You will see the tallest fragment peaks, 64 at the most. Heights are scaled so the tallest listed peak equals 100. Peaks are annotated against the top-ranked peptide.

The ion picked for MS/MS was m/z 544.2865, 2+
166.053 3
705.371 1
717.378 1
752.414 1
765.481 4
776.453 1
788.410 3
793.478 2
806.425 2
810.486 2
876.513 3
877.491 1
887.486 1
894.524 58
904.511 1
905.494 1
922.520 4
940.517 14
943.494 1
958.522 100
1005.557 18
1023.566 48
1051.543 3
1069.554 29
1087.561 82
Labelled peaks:
166.05 → y1 +M(ox)
705.37 → y6
958.52 → y8 +PR
752.41 → b6
922.52 → b8 +AV
806.43 → b7-NH3
904.51 → b8-H2O
905.49 → b8-NH3
894.52 → a8
1087.56 → precursor
Plausible peptides:
  EPRNVRAVM(ox)	99%
Error: -1.8 ppm | Intensity explained: 66% | Cleavages seen: 4 of 8 | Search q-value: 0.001 | Source protein: Vacuolar protein sorting-associated protein 51 homolog (VPS51, Q9UID3) | Location: 605-613 | Organism: Homo sapiens | Residues the ladder does not order: P2-R3, N4-R6, A7-V8

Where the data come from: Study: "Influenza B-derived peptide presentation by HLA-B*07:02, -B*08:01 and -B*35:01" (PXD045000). Sample source (organism): Homo sapiens. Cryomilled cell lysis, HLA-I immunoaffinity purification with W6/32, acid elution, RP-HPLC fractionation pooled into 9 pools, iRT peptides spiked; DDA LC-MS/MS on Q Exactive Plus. Sample conditions: strain: C1R.B*07:02; material: B-lymphoblastoid cells; genotype: transfected with HLA-B*07:02; treatment: uninfected; extract: HLA class I peptides immunopurified with W6/32 antibody; fraction: pool 1. Digestion protocol: none (no protease).